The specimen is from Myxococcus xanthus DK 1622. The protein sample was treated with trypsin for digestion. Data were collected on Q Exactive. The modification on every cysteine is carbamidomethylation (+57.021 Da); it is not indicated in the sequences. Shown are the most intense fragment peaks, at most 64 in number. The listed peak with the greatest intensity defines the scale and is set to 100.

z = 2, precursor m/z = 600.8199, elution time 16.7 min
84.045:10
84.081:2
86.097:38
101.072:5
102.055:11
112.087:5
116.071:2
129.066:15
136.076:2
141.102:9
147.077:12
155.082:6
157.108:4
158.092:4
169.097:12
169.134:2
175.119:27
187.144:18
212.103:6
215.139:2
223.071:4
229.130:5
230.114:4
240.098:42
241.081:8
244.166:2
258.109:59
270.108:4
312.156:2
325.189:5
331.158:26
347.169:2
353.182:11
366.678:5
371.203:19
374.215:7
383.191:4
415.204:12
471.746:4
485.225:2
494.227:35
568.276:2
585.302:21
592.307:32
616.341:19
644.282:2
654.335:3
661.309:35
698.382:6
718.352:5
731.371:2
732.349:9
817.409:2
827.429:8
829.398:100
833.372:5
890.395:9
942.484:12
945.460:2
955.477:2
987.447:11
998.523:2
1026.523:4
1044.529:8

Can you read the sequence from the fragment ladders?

The precursor sits at m/z 600.8199 with charge 2+, so the neutral mass is 1199.625 Da.

y series, read from the C-terminus, beginning at water plus a proton (19.018):
y1 175.119: +156.101 = R
y3 374.215: +199.096 = a gap that could be A + Q
y5 616.341: +242.126 = a gap that could be E + L/I, or K + N
y6 731.371: +115.030 = D
y8 945.460: +214.089 = a gap that could be D + V
y9 1044.529: +99.069 = V
What remains between the final y ion and the whole peptide (MH+)? 156.10 = R

b ions in order from the N-terminus, measured from a proton (1.007):
b 371.203: +370.196 = an open gap
b 585.302: +214.099 = a gap that could be D + V
b 698.382: +113.080 = L/I
b 827.429: +129.047 = E
b 955.477: +128.048 = Q
b 1026.523: +71.046 = A
Gap from the last b ion to MH+ - H2O: 156.10 = R

Across the two ladders, b 371.203 to the complement of y 945.460: 115.02 = D
Across the two ladders, b 371.203 to the complement of y 731.371: 99.07 = V

With a calculated mass of 1199.626 Da, RVDVDIEQAR is the matched peptide. The steps do not tell L from I, so the letters chosen there are not shown by the ladders.

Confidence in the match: confident
Fragment assignments: 84.045 -> immonium E-H2O; 86.097 -> immonium L/I; 101.072 -> immonium Q; 102.055 -> immonium E; 112.087 -> immonium R-NH3; 157.108 -> y1-H2O+; 158.092 -> y1-NH3+; 175.119 -> y1+; 229.130 -> y2-NH3+; 371.203 -> b3+; 374.215 -> y3+; 568.276 -> b5-NH3+; 585.302 -> b5+; 592.307 -> precursor-NH3++; 616.341 -> y5+; 698.382 -> b6+; 731.371 -> y6+; 827.429 -> b7+; 945.460 -> y8+; 955.477 -> b8+; 998.523 -> a9+; 1026.523 -> b9+; 1044.529 -> y9+